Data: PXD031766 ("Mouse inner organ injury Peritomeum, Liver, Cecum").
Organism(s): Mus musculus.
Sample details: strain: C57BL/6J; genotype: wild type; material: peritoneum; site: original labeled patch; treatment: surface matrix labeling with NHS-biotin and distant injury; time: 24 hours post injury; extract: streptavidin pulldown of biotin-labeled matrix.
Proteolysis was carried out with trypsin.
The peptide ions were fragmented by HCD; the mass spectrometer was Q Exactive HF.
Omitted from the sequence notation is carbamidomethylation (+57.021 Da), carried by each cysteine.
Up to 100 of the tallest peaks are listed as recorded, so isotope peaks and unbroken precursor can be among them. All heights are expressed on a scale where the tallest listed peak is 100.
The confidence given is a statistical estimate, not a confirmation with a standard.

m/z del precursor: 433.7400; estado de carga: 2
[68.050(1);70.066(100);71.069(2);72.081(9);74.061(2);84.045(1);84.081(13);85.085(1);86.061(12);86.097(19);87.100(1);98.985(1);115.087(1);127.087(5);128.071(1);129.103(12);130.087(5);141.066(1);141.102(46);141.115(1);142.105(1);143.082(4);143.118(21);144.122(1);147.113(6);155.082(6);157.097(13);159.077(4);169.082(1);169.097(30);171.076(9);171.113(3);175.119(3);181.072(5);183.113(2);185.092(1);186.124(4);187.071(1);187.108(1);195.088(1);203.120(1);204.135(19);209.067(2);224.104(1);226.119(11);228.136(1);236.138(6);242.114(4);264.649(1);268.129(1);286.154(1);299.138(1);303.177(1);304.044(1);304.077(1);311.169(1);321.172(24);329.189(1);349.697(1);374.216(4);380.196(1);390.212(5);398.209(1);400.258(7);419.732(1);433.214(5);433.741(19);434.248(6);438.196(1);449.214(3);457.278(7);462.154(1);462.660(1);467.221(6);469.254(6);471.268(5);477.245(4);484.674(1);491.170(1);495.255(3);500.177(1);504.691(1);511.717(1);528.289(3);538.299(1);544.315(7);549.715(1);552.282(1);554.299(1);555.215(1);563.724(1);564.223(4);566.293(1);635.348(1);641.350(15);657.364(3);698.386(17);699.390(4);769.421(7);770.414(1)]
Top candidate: PAGPSGPVGK 99%
Elemental formula: C38H63N11O12; Precursor mass error: -0.4 ppm; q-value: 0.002; From protein: Collagen alpha-2(I) chain (Col1a2, Q01149); Protein positions: 1061-1070; Organism: Mus musculus; Cleavage: one end was not made by the enzyme
Peak assignments: y1 147.113, y2 204.135, y4 400.258, y5 457.278, y6 544.315, y8 698.386, y8 2+ 349.697, y9 769.421, b2 169.097, b3 226.119, b6 467.221, y1-H2O 129.103, y1-NH3 130.087, y2-H2O 186.124, y2-NH3 187.108, b6-H2O 449.214, a2 141.102, precursor 2+ 433.741, internal-GP-CO 127.087, internal-GP 155.082, internal-VG 157.097, internal-PS 185.092, internal-GPS-H2O 224.104, internal-GPS 242.114, internal-GPSG 299.138, internal-PSGPVG 495.255, immonium P 70.066, immonium V 72.081, immonium K-NH3 84.081, immonium P M+1 71.069, immonium K-NH3 M+1 85.085, a2 M+1 142.105, y8 M+1 699.390